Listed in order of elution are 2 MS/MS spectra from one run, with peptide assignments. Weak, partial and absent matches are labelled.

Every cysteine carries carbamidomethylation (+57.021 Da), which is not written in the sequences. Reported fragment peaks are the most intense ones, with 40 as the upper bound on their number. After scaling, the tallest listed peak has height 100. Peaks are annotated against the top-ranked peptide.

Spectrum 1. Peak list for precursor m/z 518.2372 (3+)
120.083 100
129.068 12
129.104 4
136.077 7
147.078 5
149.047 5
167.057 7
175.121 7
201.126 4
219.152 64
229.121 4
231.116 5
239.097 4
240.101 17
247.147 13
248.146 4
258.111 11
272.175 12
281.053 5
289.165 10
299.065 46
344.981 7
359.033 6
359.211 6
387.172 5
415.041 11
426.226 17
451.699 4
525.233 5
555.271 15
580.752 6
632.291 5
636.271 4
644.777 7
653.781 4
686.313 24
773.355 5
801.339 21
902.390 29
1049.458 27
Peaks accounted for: {"175.121": "y1", "289.165": "y2", "426.226": "y3", "555.271": "y4", "686.313": "y5", "801.339": "y6", "902.390": "y7", "451.699": "y7++", "1049.458": "y8", "525.233": "y8++", "653.781": "y10++", "247.147": "b2", "580.752": "y9-NH3++", "644.777": "y10-H2O++", "219.152": "a2", "201.126": "internal VQ(deam)-CO", "229.121": "internal VQ(deam)", "258.111": "internal Q(deam)Q", "120.083": "imm F"}
Match: FVQ(deam)QFTDMEHNR 55%; else FVQQ(deam)FTDMEHNR 45%
The peaks do not settle the modification site.

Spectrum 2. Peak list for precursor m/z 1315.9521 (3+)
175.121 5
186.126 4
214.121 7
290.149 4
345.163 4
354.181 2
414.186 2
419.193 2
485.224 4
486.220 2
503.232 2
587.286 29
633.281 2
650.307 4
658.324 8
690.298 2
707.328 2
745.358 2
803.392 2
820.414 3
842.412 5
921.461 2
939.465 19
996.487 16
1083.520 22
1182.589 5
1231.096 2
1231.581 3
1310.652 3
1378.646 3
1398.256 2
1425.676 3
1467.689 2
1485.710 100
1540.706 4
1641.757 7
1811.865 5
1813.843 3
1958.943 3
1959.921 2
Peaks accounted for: {"175.121": "y1", "290.149": "y2", "419.193": "y3", "587.286": "y5", "658.324": "y6", "745.358": "y7", "842.412": "y8", "939.465": "y9", "996.487": "y10", "1083.520": "y11", "1182.589": "y12", "1310.652": "y13", "1425.676": "y14", "1540.706": "y15", "1641.757": "y16", "1811.865": "y18", "1958.943": "y19", "921.461": "y9-H2O", "186.126": "internal NV-CO", "214.121": "internal NV", "345.163": "internal NVM"}
Match: (carb)-FDPLKNQDEINKNVMSAFGLTDDQVSGPPSAPAEDR 80%; else FDPLK(carb)NQDEINKNVMSAFGLTDDQVSGPPSAPAEDR 5%
The peaks do not settle the modification site.

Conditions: Sample from Homo sapiens. The fragmentation method was HCD.